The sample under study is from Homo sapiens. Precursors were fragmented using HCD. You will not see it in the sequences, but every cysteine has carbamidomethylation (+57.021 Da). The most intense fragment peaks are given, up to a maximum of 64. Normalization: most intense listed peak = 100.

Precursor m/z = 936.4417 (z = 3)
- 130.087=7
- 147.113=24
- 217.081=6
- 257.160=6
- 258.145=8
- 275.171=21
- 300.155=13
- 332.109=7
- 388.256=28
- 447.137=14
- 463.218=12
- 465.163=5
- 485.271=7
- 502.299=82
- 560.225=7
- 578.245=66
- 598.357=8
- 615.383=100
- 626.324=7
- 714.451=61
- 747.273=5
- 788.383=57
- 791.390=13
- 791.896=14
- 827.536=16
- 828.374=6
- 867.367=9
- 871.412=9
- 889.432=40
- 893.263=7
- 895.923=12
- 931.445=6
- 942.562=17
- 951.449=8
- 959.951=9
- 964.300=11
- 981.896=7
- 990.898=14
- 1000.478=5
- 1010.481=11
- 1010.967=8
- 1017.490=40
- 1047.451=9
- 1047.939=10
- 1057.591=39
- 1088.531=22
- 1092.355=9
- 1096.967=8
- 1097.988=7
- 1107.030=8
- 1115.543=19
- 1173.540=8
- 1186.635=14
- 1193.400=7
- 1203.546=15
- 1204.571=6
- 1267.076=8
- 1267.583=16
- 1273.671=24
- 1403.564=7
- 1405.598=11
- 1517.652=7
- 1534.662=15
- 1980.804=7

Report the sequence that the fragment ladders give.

The neutral mass calculated from the precursor m/z 936.4417 and charge 3+ is 2806.303 Da.

y series | from C-terminus | start H2O + H+ (19.018):
y1 147.113: +128.095 = K
y2 275.171: +128.058 = Q
y3 388.256: +113.085 = L/I
y4 502.299: +114.043 = N
y5 615.383: +113.084 = L/I
y6 714.451: +99.068 = V
y7 827.536: +113.085 = L/I
y8 942.562: +115.026 = D
y9 1057.591: +115.029 = D
y10 1186.635: +129.044 = E
y11 1273.671: +87.036 = S
Remaining mass between the last y ion and MH+: 1533.64 = a gap (residues unknown)

b series (read from the N-terminus; start 1.007, a proton):
b 300.155: +299.148 = a gap that could be L/I + W
b 463.218: +163.063 = Y
b 578.245: +115.027 = D
b 788.383: +210.138 = a gap that could be L/I + P
b 889.432: +101.049 = T
b 1017.490: +128.058 = Q
b 1088.531: +71.041 = A
b 1203.546: +115.015 = D
b 1405.598: +202.052 = a gap that could be D + S

Joining the ladders at b 1405.598 and y 1273.671: 129.05 = E

The steps fix {299.148}YD{210.138}TQAD{202.052}ESEDDLVLNLQK, where a mass stands for residues that they leave open. Read L as L or I.

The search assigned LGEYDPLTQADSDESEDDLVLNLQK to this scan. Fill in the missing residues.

LGE weighs 299.148, for the gap of 299.148.
PL weighs 210.137, for the gap of 210.138.
SD weighs 202.059, for the gap of 202.052.
Peptide mass: 2806.303 Da (calculated).

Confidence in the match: very strong
Interpreted peaks: 130.087 y1-NH3, 147.113 y1, 217.081 internal ES, 257.160 y2-H2O, 258.145 y2-NH3, 275.171 y2, 300.155 b3, 332.109 internal SDE, 388.256 y3, 447.137 internal DSDE, 463.218 b4, 465.163 internal GEYD, 485.271 y4-NH3, 502.299 y4, 578.245 b5, 598.357 y5-NH3, 615.383 y5, 714.451 y6, 788.383 b7, 827.536 y7, 871.412 b8-H2O, 889.432 b8, 895.923 y16(2+), 942.562 y8, 959.951 y17(2+), 1010.481 y18(2+), 1017.490 b9, 1057.591 y9, 1088.531 b10, 1107.030 y20-NH3(2+), 1115.543 y20(2+), 1186.635 y10, 1203.546 b11, 1273.671 y11, 1405.598 b13, 1534.662 b14, 1980.804 b18